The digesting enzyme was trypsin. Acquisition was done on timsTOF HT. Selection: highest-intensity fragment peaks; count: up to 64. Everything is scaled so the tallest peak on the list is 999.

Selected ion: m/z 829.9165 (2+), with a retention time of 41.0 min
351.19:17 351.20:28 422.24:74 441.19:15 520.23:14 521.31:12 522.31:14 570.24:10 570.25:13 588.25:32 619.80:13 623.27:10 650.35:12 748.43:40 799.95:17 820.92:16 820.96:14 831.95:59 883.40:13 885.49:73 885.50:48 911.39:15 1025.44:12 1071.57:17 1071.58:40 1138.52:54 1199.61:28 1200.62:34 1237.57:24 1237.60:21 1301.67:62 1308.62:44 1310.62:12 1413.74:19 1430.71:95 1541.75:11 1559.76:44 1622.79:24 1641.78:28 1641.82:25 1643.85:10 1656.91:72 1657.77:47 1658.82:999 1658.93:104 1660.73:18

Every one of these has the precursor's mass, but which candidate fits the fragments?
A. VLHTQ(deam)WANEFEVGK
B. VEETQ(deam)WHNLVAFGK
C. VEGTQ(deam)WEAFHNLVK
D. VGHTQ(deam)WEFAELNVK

B (VEETQ(deam)WHNLVAFGK).

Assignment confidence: firm
Marked peaks:
* 351.20 = y3
* 422.24 = y4
* 521.31 = y5
* 748.43 = y7
* 885.49 = y8
* 1071.57 = y9
* 1200.62 = y10
* 1301.67 = y11
* 1430.71 = y12
* 1559.76 = y13
* 588.25 = b5
* 911.39 = b7
* 1025.44 = b8
* 1138.52 = b9
* 1237.57 = b10
* 1308.62 = b11
* 1541.75 = y13-H2O
* 441.19 = b4-H2O
* 570.24 = b5-H2O
* 883.40 = a7
* 820.92 = parent-H2O 2+
* 1658.82 = parent